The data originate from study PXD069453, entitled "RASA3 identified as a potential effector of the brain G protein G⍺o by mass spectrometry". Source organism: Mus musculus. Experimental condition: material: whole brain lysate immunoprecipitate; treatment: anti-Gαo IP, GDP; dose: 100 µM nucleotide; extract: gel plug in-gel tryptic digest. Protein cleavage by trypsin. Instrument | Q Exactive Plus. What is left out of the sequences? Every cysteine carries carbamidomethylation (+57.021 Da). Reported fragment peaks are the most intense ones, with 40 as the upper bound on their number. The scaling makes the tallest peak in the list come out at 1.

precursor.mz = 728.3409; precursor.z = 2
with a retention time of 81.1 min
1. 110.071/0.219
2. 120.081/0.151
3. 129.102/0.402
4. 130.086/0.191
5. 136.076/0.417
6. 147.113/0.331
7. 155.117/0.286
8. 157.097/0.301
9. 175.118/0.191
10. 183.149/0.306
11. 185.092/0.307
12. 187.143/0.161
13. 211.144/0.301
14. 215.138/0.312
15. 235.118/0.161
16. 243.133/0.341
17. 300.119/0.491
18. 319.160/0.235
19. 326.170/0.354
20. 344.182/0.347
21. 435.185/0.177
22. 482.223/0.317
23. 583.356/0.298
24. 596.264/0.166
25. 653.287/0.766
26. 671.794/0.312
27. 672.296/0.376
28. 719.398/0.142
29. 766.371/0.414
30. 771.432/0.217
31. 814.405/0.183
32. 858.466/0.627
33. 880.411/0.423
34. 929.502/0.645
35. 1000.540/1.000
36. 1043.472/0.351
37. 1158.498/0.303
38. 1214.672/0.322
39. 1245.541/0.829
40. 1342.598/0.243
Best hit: IPSDYNLGNYGDK
Reliability: almost certain
Modifications: none
Chemical formula: C64H94N16O23
Precursor error: -0.4 ppm
Intensity explained: 56%
Bond coverage: 11 of 12
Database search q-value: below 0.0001
Protein match: Leucine-rich repeat-containing protein 7 (Lrrc7, Q80TE7)
Location: 1231-1243
Protein's organism: Mus musculus
Measured neutral mass: 1454.667 Da
Residues whose order the peaks leave open: G11-D12
Assignments:
- 129.102: y1-H2O
- 130.086: y1-NH3
- 136.076: imm(Y)
- 147.113: y1
- 157.097: internal PS-CO
- 183.149: a2
- 185.092: internal PS
- 211.144: b2
- 300.119: internal PSD
- 319.160: y3
- 482.223: y4
- 596.264: y5
- 653.287: y6
- 671.794: y12^2
- 672.296: b6-H2O
- 766.371: y7
- 880.411: y8
- 1043.472: y9
- 1158.498: y10
- 1245.541: y11
- 1342.598: y12